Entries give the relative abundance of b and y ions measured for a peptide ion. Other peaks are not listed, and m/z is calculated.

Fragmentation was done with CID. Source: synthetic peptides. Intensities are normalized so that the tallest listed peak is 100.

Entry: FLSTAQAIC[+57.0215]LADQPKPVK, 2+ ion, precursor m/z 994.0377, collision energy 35
1155.619: 100.0 y10 / 1268.703: 62.4 y11 / 1291.635: 62.4 b12 / 1339.740: 54.0 y12
863.961: 47.5 y16^2 / 882.504: 44.2 y8 / 696.440: 40.7 y6 / 871.451: 39.1 b16^2
568.382: 31.1 y5 / 811.467: 29.2 y7 / 1467.799: 24.6 y13 / 343.234: 24.4 y3
832.456: 19.0 b8 / 1419.694: 15.4 b13 / 719.372: 13.8 b7 / 1176.608: 12.8 b11
1105.571: 11.8 b10 / 769.922: 10.8 y14^2 / 820.445: 10.7 y15^2 / 920.503: 9.4 y17^2
920.985: 9.4 b17^2 / 734.403: 8.2 y13^2 / 1538.836: 8.1 y14 / 471.329: 6.5 y4
520.277: 6.4 b5 / 1644.841: 5.9 b15 / 648.335: 4.8 b6 / 1840.963: 4.1 b17
670.374: 2.6 y12^2 / 1726.916: 2.2 y16 / 634.855: 2.0 y11^2 / 449.239: 1.8 b4
1639.884: 1.3 y15 / 348.192: 1.3 b3 / 1516.746: 1.1 b14 / 578.313: 0.9 y10^2
498.298: 0.8 y9^2 / 995.588: 0.4 y9 / 1741.894: 0.1 b16

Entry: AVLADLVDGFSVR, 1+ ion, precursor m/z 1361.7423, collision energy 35
565.309: 100.0 y5 / 892.489: 74.1 y8 / 1007.516: 4.2 y9 / 680.336: 2.2 y6
1191.637: 2.2 y11 / 1078.553: 1.9 y10 / 583.345: 1.9 b6 / 779.405: 1.5 y7
682.413: 1.4 b7 / 1001.530: 1.4 b10 / 470.261: 1.0 b5 / 854.462: 0.9 b9
797.440: 0.8 b8 / 508.288: 0.8 y4 / 1290.705: 0.7 y12 / 1088.562: 0.4 b11
1187.631: 0.3 b12

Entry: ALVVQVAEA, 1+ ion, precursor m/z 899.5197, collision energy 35
810.472: 100.0 b8 / 681.429: 38.9 b7 / 610.392: 37.5 b6 / 511.324: 11.1 b5
383.265: 6.0 b4 / 517.262: 6.0 y5 / 616.330: 5.1 y6 / 284.197: 2.5 b3
715.398: 1.2 y7 / 389.203: 0.5 y4 / 828.483: 0.3 y8 / 290.135: 0.1 y3

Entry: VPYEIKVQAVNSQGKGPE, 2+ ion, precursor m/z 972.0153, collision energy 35
1127.646: 100.0 b10 / 849.962: 92.2 b16^2 / 821.452: 91.3 b15^2 / 1213.617: 85.5 y12
816.385: 85.3 y8 / 1341.712: 62.0 y13 / 1028.578: 56.6 b9 / 829.482: 53.2 b7
730.413: 48.0 b6 / 986.490: 47.2 y10 / 602.318: 47.1 b5 / 1114.549: 45.9 y11
915.453: 45.4 y9 / 898.489: 41.7 b17^2 / 489.234: 38.2 b4 / 792.423: 36.0 y15^2
702.342: 34.8 y7 / 1456.779: 34.8 b13 / 957.540: 33.3 b8 / 487.251: 33.3 y5
1241.689: 28.9 b11 / 922.481: 28.5 y17^2 / 1454.796: 27.0 y14 / 728.893: 20.0 b13^2
1641.896: 15.0 b15 / 1328.721: 14.2 b12 / 430.230: 14.0 y4 / 727.902: 13.0 y14^2
671.360: 10.2 y13^2 / 1513.801: 9.7 b14 / 1583.839: 8.8 y15 / 615.310: 8.8 y6
302.135: 8.7 y3 / 1746.902: 5.8 y16 / 757.404: 4.9 b14^2 / 458.230: 4.3 y9^2
1698.917: 3.9 b16 / 664.864: 3.7 b12^2 / 360.192: 3.5 b3 / 621.348: 2.5 b11^2
564.327: 2.0 b10^2 / 607.312: 1.3 y12^2 / 1843.955: 0.6 y17

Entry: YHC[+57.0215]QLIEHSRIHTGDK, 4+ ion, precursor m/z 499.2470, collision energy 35
590.297: 100.0 y10^2 / 301.130: 63.3 b2 / 646.839: 46.5 y11^2 / 559.276: 41.2 b13^3
703.381: 34.4 y12^2 / 525.593: 31.8 b12^3 / 525.776: 31.8 y9^2 / 702.303: 30.3 b5
457.246: 20.0 y8^2 / 350.853: 16.7 y9^3 / 589.219: 13.9 b4 / 431.562: 12.7 y11^3
393.867: 11.7 y10^3 / 351.655: 8.4 b5^2 / 461.160: 8.1 b3 / 420.209: 7.9 y4
541.248: 6.4 b8^2 / 815.387: 5.6 b6 / 472.718: 5.3 b7^2 / 610.972: 5.0 y15^3
944.429: 4.6 b7 / 408.197: 4.5 b6^2 / 147.113: 3.7 y1 / 319.161: 2.5 y3
767.410: 2.5 y13^2 / 787.886: 2.3 b12^2 / 584.764: 2.2 b9^2 / 413.730: 2.1 y7^2
295.113: 2.0 b4^2 / 670.352: 1.2 y6 / 578.283: 1.0 b14^3 / 557.268: 1.0 y5
719.356: 1.0 b11^2 / 335.680: 0.9 y6^2 / 390.178: 0.8 b9^3 / 913.485: 0.7 y8
662.814: 0.7 b10^2 / 224.122: 0.7 y6^3 / 262.140: 0.5 y2 / 847.426: 0.5 y14^2
361.168: 0.4 b8^3 / 1050.544: 0.4 y9 / 279.138: 0.3 y5^2 / 276.156: 0.2 y7^3
838.410: 0.2 b13^2 / 826.453: 0.2 y7 / 160.084: 0.2 y3^2 / 231.084: 0.2 b3^2
186.427: 0.1 y5^3 / 924.434: 0.1 b15^2

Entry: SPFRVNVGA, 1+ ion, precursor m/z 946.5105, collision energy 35
857.463: 100.0 b8 / 488.262: 39.0 b4 / 762.426: 28.7 y7 / 615.357: 26.2 y6
701.373: 22.3 b6 / 800.441: 19.5 b7 / 859.478: 9.7 y8 / 587.330: 7.5 b5
332.160: 3.2 b3 / 459.256: 1.8 y5 / 360.188: 0.7 y4

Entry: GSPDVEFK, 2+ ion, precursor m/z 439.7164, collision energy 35
367.690: 100.0 y6^2 / 734.372: 13.7 y6 / 145.061: 2.3 b2 / 294.181: 1.2 y2
423.224: 0.7 y3 / 585.251: 0.7 b6 / 637.319: 0.7 y5 / 456.209: 0.5 b5
732.320: 0.4 b7 / 411.206: 0.3 y7^2 / 522.292: 0.3 y4 / 147.113: 0.3 y1
357.140: 0.1 b4 / 242.114: 0.1 b3

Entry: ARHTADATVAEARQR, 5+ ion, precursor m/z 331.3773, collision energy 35
365.701: 100.0 y6^2 / 412.704: 63.4 b8^2 / 415.236: 34.8 y7^2 / 362.180: 20.6 b7^2
277.159: 13.4 y7^3 / 244.137: 12.5 y6^3 / 275.472: 10.0 b8^3 / 265.662: 7.1 y4^2
462.238: 5.9 b9^2 / 303.178: 2.0 y2 / 310.842: 1.4 y8^3 / 398.867: 1.3 b12^3
365.204: 1.0 b3 / 308.495: 0.8 b9^3 / 183.106: 0.7 b3^2 / 175.119: 0.5 y1
465.759: 0.4 y8^2 / 466.252: 0.4 b4 / 269.148: 0.4 b5^2 / 497.757: 0.4 b10^2
375.188: 0.3 b11^3 / 372.863: 0.3 y10^3 / 396.542: 0.3 y11^3 / 233.630: 0.2 b4^2
430.225: 0.2 y12^3 / 220.458: 0.2 y5^3 / 228.146: 0.2 b2 / 537.289: 0.1 b5
652.316: 0.1 b6 / 326.662: 0.1 b6^2 / 241.789: 0.1 b7^3 / 723.353: 0.1 b7
156.089: 0.1 b4^3 / 230.143: 0.1 y3^2 / 332.174: 0.1 b10^3 / 530.316: 0.1 y4
527.945: 0.1 y14^3 / 597.797: 0.1 b12^2 / 152.092: 0.1 y2^2 / 177.443: 0.1 y4^3
824.401: 0.1 b8 / 330.183: 0.1 y5^2

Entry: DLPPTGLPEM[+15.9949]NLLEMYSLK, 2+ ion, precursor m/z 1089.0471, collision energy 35
974.992: 100.0 y17^2 / 1483.717: 13.1 y12 / 694.377: 3.9 b7 / 1031.534: 1.7 y18^2
581.293: 1.2 b6 / 1653.823: 1.1 y14 / 1851.923: 1.1 y16 / 770.375: 0.9 y6
641.333: 0.9 y5 / 926.465: 0.7 y16^2 / 1596.801: 0.6 y13 / 1830.865: 0.5 b16
1067.508: 0.5 b10 / 742.362: 0.5 y12^2 / 883.459: 0.5 y7 / 1536.761: 0.5 b14
510.292: 0.4 y4 / 1110.586: 0.4 y9 / 1407.719: 0.4 b13 / 1257.622: 0.3 y10
996.543: 0.3 y8 / 798.904: 0.3 y13^2 / 1667.802: 0.3 b15 / 1294.635: 0.3 b12
1386.664: 0.2 y11 / 347.229: 0.2 y3 / 524.271: 0.2 b5 / 877.939: 0.2 y15^2
791.430: 0.1 b8 / 1754.870: 0.1 y15 / 827.415: 0.1 y14^2 / 1181.551: 0.1 b11
920.472: 0.1 b9 / 423.224: 0.1 b4 / 1917.897: 0.1 b17 / 1948.976: 0.1 y17
326.171: 0.1 b3 / 555.797: 0.1 y9^2 / 629.315: 0.1 y10^2

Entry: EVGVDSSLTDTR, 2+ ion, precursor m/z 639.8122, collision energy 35
894.416: 100.0 y8 / 492.241: 60.6 y4 / 779.389: 37.5 y7 / 1050.506: 30.4 y10
276.167: 22.3 y2 / 692.357: 19.8 y6 / 605.325: 19.2 y5 / 391.194: 15.4 y3
525.757: 13.1 y10^2 / 1003.458: 11.3 b10 / 385.208: 8.3 b4 / 787.383: 7.3 b8
229.118: 4.7 b2 / 500.235: 3.9 b5 / 993.485: 3.4 y9 / 575.291: 3.4 y11^2
587.267: 2.9 b6 / 674.299: 2.8 b7 / 888.431: 2.7 b9 / 286.140: 2.1 b3
497.246: 2.1 y9^2 / 447.712: 1.5 y8^2 / 1104.505: 1.2 b11 / 390.198: 1.1 y7^2
346.682: 0.7 y6^2 / 1149.575: 0.6 y11

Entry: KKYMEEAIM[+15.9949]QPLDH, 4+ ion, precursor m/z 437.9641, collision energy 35
380.852: 100.0 b9^3 / 481.241: 76.4 y4 / 570.775: 71.5 b9^2 / 497.257: 59.2 b8^2
634.804: 19.8 b10^2 / 241.124: 16.8 y4^2 / 156.077: 16.1 y1 / 378.671: 7.1 y6^2
609.299: 6.9 y5 / 384.188: 6.7 y3 / 540.918: 3.8 y13^3 / 271.104: 3.4 y2
405.197: 3.4 b6^2 / 535.253: 3.2 y9^2 / 276.154: 2.4 b4^2 / 257.197: 2.2 b2
129.102: 2.2 b2^2 / 331.841: 1.7 b8^3 / 531.927: 1.6 b13^3 / 455.890: 1.6 b11^3
683.331: 1.4 b11^2 / 440.715: 1.4 b7^2 / 305.153: 1.4 y5^2 / 551.301: 0.9 b4
227.453: 0.9 b5^3 / 756.334: 0.8 y6 / 294.146: 0.7 b7^3 / 270.467: 0.7 b6^3
880.423: 0.7 b7 / 470.731: 0.6 y8^2 / 680.344: 0.5 b5 / 809.386: 0.4 b6
665.294: 0.3 y11^2 / 136.055: 0.3 y2^2 / 184.439: 0.2 b4^3 / 435.213: 0.1 y7^2
140.758: 0.1 b3^3 / 993.507: 0.1 b8

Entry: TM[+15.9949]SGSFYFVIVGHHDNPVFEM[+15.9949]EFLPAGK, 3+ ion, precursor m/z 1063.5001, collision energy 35
1037.497: 100.0 y9 / 904.907: 80.4 b16^2 / 372.224: 74.0 y4 / 1494.730: 68.1 y13
1184.566: 62.6 y10 / 1380.687: 62.0 y12 / 1409.138: 56.9 b24^2 / 1002.967: 53.1 b18^2
942.441: 52.4 y16^2 / 873.911: 47.1 y15^2 / 1427.189: 41.2 y25^2 / 1141.023: 40.3 b20^2
953.433: 35.8 b17^2 / 1442.677: 31.0 b13 / 1398.678: 28.6 y24^2 / 908.455: 28.4 y8
1077.028: 27.7 y19^2 / 790.372: 23.3 b14^2 / 1283.634: 22.7 y11 / 761.419: 22.5 y7
1248.597: 22.1 b11 / 937.376: 20.6 b8 / 485.308: 18.3 y5 / 1149.529: 17.9 b10
805.382: 16.6 y14^2 / 1609.757: 15.3 y14 / 1493.183: 14.4 b26^2 / 632.377: 13.3 y6
1746.816: 10.0 y15 / 627.244: 8.4 b6 / 336.122: 6.7 b3 / 480.176: 6.4 b5
1521.694: 6.3 b27^2 / 592.786: 5.7 y10^2 / 1883.875: 5.6 y16 / 1457.664: 5.1 b25^2
381.213: 5.0 y7^2 / 393.144: 4.8 b4 / 1808.806: 4.6 b16 / 847.885: 3.9 b15^2
1544.223: 3.9 y27^2 / 519.252: 3.8 y9^2 / 642.321: 2.5 y11^2 / 1905.859: 2.4 b17
1940.896: 2.2 y17 / 316.692: 2.1 y6^2